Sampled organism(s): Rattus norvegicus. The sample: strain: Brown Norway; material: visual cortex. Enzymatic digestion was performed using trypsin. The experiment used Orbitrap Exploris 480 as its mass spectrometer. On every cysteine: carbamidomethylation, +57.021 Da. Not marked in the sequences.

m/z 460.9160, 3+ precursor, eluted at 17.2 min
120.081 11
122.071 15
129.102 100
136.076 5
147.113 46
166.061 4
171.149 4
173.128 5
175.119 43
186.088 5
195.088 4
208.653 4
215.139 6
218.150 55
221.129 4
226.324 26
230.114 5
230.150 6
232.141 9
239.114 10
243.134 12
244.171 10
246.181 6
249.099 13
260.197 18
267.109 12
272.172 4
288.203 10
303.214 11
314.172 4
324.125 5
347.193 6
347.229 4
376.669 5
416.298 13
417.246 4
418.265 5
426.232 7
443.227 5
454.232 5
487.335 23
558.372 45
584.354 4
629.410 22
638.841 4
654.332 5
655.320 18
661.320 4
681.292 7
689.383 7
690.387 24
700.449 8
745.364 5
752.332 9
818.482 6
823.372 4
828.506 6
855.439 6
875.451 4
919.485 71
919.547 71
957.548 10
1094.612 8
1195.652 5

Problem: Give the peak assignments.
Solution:
ion	m/z
y1 +R	175.12
y2 +K	303.21
y3 +L	416.30
y3²⁺	208.65
y4 +A	487.34
y4²⁺	244.17
y5 +A	558.37
y6 +A	629.41
y7 +A	700.45
y8 +Q	828.51
y9 +E	957.55
y10 +H	1094.61
y11 +T	1195.65
b2 +NA	186.09
b6	681.29
b7 +A	752.33
b7²⁺	376.67
b8 +A	823.37

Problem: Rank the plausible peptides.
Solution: {"NATHEQAAAALKR": "99%"}

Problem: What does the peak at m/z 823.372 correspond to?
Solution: m/z 823.372 is due to b8, that is, the first 8 residues (NATHEQAA), charge 1+.

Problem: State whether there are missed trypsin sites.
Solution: The number of missed sites is 1: after K12.

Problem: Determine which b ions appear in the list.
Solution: b2, b6, b7 and b8.